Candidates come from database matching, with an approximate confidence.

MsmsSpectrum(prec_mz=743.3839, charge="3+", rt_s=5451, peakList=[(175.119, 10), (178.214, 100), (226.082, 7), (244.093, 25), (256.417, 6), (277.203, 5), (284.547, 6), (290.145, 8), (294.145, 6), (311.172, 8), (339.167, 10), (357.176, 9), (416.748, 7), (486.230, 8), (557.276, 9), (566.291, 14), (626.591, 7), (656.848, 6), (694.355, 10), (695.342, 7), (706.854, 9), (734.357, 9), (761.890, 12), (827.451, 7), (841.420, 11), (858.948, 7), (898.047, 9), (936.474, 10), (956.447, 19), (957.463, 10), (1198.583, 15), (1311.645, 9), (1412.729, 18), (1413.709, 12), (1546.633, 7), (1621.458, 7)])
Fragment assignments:
244.093  b2
956.447  y7
1412.729  y10
1198.583  y8
566.291  y4
761.890  y11-H2O²⁺
841.420  y6
936.474  y14²⁺
339.167  b3-H2O
694.355  y5
175.119  y1
557.276  b5-H2O
706.854  y10²⁺
357.176  b3
290.145  y2
486.230  b4-H2O
226.082  b2-H2O
Top candidate: ENIFAIQTLK(+114.04)DFQYIDR
ID confidence: 0.99
Modifications: a diglycine remnant of ubiquitin on K10
Molecular formula: C101H154N26O31
Theoretical neutral mass: 2227.1273 Da
Intensity explained: 47%
Bonds covered: 10 of 16
From protein: Epsin-2 (EPN2, O95208)
Species: Homo sapiens
Neutral mass: 2227.130 Da
Residues whose order the peaks leave open: E1-N2, F4-Q7, T8-L9, Y14-I15

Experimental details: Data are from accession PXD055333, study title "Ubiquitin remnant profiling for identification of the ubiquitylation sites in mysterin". The sample under study is from Homo sapiens. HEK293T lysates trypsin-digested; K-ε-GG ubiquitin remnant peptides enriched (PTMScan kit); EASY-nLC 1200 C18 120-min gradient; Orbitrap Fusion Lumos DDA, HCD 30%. Proteins were proteolysed with trypsin. Which instrument and fragmentation? Orbitrap Fusion Lumos and HCD.